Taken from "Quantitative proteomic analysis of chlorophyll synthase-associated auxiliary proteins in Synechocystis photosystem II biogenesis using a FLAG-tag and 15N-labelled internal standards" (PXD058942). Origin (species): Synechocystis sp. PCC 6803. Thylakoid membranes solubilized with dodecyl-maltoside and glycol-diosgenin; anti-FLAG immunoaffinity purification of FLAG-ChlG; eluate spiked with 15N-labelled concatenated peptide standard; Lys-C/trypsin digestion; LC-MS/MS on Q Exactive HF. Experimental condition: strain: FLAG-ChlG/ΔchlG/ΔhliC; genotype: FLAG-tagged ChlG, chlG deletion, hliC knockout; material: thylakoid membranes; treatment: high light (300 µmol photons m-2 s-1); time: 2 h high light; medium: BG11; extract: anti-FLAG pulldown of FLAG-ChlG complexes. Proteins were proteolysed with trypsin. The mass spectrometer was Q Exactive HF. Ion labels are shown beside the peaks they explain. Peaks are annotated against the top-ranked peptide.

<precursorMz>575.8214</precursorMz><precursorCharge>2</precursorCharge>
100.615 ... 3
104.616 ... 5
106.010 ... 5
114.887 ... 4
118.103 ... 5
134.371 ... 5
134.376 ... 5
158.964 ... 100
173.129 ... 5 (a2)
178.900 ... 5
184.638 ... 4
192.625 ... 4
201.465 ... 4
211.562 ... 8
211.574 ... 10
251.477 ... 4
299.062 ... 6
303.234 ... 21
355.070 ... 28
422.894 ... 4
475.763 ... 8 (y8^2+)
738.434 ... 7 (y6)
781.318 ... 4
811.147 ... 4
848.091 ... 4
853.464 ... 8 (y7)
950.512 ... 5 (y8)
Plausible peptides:
  ISPDYTITLK (0.90)
Modifications: none; Error: +0.1 ppm; Explained intensity: 12%; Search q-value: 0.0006; Measured neutral mass: 1149.628 Da; Residues whose order the peaks leave open: I1-S2, Y5-K10